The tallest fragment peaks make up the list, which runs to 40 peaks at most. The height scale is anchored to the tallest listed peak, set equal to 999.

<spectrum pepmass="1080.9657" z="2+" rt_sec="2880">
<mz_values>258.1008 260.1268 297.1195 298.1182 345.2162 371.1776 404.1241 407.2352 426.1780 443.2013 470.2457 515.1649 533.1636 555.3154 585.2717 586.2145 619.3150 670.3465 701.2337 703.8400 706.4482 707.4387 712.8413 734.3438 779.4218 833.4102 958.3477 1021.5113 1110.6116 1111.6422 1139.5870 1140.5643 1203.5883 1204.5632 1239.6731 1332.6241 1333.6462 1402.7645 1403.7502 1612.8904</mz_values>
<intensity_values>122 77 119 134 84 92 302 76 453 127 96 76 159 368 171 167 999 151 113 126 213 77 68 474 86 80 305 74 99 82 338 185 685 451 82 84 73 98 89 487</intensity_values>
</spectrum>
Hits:
1. [-17.0265]-QWQC[+57.0215]DQEPC[+57.0215]LVDPDM[+15.9949]IK (0.99)
Formula: C91H137N23O32S3
Calculated monoisotopic mass: 2159.8962 Da
Share of listed intensity explained: 62%
Source protein: Tubulointerstitial nephritis antigen-like (TINAGL1, Q9GZM7)
Organism: Homo sapiens
Neutral mass: 2159.917 Da
Fragment ions:
mz,ion
298.1182,b2
371.1776,internal-PC[+57.0215]L
404.1241,internal-QC[+57.0215]D
407.2352,y3
426.1780,b3
470.2457,internal-PC[+57.0215]LV
555.3154,y5-CH4SO
585.2717,internal-PC[+57.0215]LVD
586.2145,b4
619.3150,y5
670.3465,y6-CH4SO
701.2337,b5
734.3438,y6
833.4102,y7
958.3477,b7
1139.5870,y10-CH4SO
1203.5883,y10
1332.6241,y11

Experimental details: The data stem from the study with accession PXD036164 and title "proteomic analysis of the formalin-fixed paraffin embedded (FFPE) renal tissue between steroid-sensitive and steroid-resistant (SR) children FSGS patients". The sample derives from Homo sapiens. Experimental condition: material: kidney biopsy, formalin-fixed paraffin-embedded; clinical group: focal segmental glomerulosclerosis (children). The proteins had been digested by trypsin. Mass spectrometer Q Exactive HF, fragmentation HCD.